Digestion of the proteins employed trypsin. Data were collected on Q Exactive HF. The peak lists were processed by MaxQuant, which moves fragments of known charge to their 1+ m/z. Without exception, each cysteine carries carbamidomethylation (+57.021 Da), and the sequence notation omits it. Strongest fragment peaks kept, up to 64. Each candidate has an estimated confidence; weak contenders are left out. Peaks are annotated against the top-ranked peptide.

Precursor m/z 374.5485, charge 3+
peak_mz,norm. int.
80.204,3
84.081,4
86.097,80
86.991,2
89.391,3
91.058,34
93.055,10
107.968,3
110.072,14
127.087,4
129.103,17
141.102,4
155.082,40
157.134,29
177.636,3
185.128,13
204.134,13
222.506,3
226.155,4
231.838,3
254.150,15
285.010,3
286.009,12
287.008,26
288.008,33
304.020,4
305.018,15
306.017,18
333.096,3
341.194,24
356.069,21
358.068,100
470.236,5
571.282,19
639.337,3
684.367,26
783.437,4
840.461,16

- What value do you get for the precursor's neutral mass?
  1120.624 Da; that is (m/z − 1.00728) times 3.

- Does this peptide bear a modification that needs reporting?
  Modifications to report: none.

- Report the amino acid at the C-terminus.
  K, that is, lysine.

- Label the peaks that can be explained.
  204.134 y2 | 341.194 y3 | 470.236 y4 | 571.282 y5 | 684.367 y6 | 783.437 y7 | 840.461 y8 | 185.128 b2 | 129.103 y1-H2O | 157.134 a2 | 254.150 PGV internal | 84.081 imm K-NH3 | 86.097 imm L/I | 110.072 imm H

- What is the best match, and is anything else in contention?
  IAPGVLTEHGK 99%

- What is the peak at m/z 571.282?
  The peak at m/z 571.282 is assigned to y5, which represents the last 5 residues (TEHGK), charge 1+.